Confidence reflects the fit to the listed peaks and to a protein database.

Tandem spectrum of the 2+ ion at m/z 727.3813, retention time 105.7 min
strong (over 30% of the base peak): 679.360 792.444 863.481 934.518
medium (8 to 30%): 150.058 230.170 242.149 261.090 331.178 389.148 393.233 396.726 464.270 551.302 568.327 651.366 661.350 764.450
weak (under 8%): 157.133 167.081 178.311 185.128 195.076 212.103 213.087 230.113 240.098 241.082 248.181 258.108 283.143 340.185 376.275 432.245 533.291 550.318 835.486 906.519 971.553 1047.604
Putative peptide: (tmt)-YASQLAAIQEM - 0.99
Mods: a TMT 6/10/11-plex tag on the N-terminus
Elemental formula: C61[13C]4H105N14[15N]O20S
Calculated monoisotopic mass: 1452.7486 Da
Precursor mass error: -0.3 ppm
Explained intensity: 82%
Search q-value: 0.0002
Protein match: Keratin, type I cytoskeletal 20 (Krt20, Q9D312)
Residues: 328-338
Protein's organism: Mus musculus
Termini: one end was not made by the enzyme
Fragment ions: 150.058 y1; 157.133 int LA-28; 185.128 int LA; 230.113 int QE-28; 230.170 intact tag; 240.098 int QE-18; 242.149 int QL; 258.108 int QE; 261.090 y2-18; 389.148 y3-18; 393.233 b1; 464.270 b2; 533.291 b3-18; 551.302 b3; 651.366 a4; 661.350 b4-18; 679.360 b4; 764.450 a5; 792.444 b5; 835.486 a6; 863.481 b6; 906.519 a7; 934.518 b7; 1047.604 b8

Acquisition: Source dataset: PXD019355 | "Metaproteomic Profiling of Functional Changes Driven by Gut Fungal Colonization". The sample derives from Mus musculus. The sample: material: jejunal tissue. The proteins underwent trypsin digestion. Instrument and fragmentation method: Orbitrap Fusion Lumos, HCD.